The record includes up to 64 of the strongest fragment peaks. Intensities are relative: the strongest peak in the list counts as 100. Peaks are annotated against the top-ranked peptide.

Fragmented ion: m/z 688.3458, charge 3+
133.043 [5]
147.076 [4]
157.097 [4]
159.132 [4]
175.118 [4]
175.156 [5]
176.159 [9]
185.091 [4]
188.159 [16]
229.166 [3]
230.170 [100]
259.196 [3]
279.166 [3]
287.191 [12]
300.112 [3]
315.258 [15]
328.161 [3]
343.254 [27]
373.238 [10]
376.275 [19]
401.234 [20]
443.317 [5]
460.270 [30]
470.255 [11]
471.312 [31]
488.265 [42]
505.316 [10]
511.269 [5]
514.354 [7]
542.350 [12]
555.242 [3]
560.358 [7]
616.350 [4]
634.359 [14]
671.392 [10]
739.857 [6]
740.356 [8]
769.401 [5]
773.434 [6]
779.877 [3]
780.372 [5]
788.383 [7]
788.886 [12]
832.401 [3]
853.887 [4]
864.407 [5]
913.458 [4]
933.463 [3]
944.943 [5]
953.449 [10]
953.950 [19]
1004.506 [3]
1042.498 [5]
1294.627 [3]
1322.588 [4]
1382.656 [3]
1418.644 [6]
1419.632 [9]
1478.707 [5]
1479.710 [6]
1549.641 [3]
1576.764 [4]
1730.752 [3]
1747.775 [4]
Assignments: y_1 376.275 | y_2 505.316 | y_3 634.359 | y_6(2+) 511.269 | y_9 1294.627 | y_11 1478.707 | y_11(2+) 739.857 | y_12(2+) 788.383 | b_1 287.191 | b_2 401.234 | b_3 488.265 | b_6 769.401 | b_8 913.458 | b_9 1042.498 | y_3-H2O 616.350 | y_4-NH3 773.434 | y_5-NH3 933.463 | y_6-NH3 1004.506 | y_12-NH3(2+) 779.877 | b_3-H2O 470.255 | a_1 259.196 | a_2 373.238 | a_3 460.270 | internal PPSSGE 555.242 | Imm-C(cam) 133.043 | intact tag 230.170 | y_11(2+) 13C 740.356 | y_12(2+) 13C 788.886 | y_11 13C 1479.710
Ranking:
1) (+229.16)-GNSPPSSGEAC(+57.02)REEK(+229.16), 0.99
Modifications: a TMT 6/10/11-plex tag on the N-terminus, carbamidomethylation on C11 and a TMT 6/10/11-plex tag on K15 | Formula: C78[13C]8H141N23[15N]2O31S | Calculated monoisotopic mass: 2062.0155 Da | Bonds covered: 10 of 14 | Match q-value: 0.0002 | From protein: N-alpha-acetyltransferase 10 (NAA10, P41227) | Organism: Homo sapiens | Precursor neutral mass: 2062.016 Da

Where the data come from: This sample is of Homo sapiens origin. Sample conditions: strain: KKU-100; material: biliary tract cancer cells; extract: whole proteome. The digestion used trypsin. Instrument: Q Exactive.